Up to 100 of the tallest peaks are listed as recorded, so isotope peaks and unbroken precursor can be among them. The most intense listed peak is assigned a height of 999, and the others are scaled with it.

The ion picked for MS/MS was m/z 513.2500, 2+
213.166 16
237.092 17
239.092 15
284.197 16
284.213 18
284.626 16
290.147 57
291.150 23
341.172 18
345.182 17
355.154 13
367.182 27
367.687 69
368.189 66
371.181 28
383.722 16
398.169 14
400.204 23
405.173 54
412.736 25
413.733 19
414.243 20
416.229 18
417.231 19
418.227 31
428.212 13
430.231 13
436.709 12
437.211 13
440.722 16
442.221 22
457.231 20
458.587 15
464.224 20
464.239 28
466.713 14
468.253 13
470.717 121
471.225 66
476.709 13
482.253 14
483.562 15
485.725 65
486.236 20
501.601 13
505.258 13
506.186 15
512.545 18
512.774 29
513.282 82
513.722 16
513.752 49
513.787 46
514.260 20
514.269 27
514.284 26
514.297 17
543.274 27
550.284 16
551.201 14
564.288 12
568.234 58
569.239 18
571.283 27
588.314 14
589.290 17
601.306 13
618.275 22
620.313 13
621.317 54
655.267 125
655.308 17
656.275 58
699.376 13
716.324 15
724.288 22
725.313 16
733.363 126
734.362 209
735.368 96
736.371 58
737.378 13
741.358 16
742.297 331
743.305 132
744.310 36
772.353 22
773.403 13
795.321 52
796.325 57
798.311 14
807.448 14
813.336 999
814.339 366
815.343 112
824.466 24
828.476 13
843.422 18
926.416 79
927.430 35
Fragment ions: y2 +DR at 290.147 | y3 +D at 405.173 | y4 +Y at 568.234 | y4++ at 284.626 | y5 +S at 655.267 | y6 +S at 742.297 | y7 +A at 813.336 | y8 +I at 926.416 | b3 +VIA at 284.197 | b6 +SSY at 621.317 | y4-NH3 at 551.201 | y6-H2O at 724.288 | y7-H2O at 795.321 | y7-NH3 at 796.325 | y7-H2O++ at 398.169 | y2 isotope at 291.150 | y4 isotope at 569.239 | y5 isotope at 656.275 | y6 isotope at 743.305 | y6 2nd isotope at 744.310 | y7 isotope at 814.339 | y7 2nd isotope at 815.343
Candidate: VIASSYDDR (secure, 99%)
Molecular formula: C43H68N12O17
Calculated mass: 1024.4825 Da
Bonds covered: 7 of 8
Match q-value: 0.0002
Measured neutral mass: 1024.485 Da

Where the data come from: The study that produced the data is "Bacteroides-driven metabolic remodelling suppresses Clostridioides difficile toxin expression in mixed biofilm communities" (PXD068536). Taxonomy: Phocaeicola dorei CL02T00C15. The sample: strain: CL02T00C15; medium: SAB+ broth. Enzyme: trypsin. The measurements were made on timsTOF Pro.